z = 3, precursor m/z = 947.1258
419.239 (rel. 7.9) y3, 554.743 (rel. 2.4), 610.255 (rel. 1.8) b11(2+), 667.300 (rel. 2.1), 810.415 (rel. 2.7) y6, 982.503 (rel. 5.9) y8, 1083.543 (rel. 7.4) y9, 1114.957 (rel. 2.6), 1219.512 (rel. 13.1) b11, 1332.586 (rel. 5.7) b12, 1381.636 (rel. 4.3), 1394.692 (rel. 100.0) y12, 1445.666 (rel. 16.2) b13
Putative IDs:
  GFASIHESDM(ox)QLIPDVTTAYIDPFR (probable)
Formula: C127H191N31O41S | Calculated monoisotopic mass: 2838.3534 Da | Error: +0.7 ppm | Matched intensity: 93% | Cleavages seen: 7 of 24 | Protein match: Glutamine synthetase (glnA1, A0AAI9EKD2) | Position in protein: 59-83 | Neutral mass: 2838.356 Da

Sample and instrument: Taxonomy: Clavibacter nebraskensis NCPPB 2581. Conditions of this sample: material: bacterial secretome; strain: DOAB232 (weakly aggressive); medium: tomato xylem sap (non-host). Protease for the digest: trypsin. The peptides were measured on Q Exactive.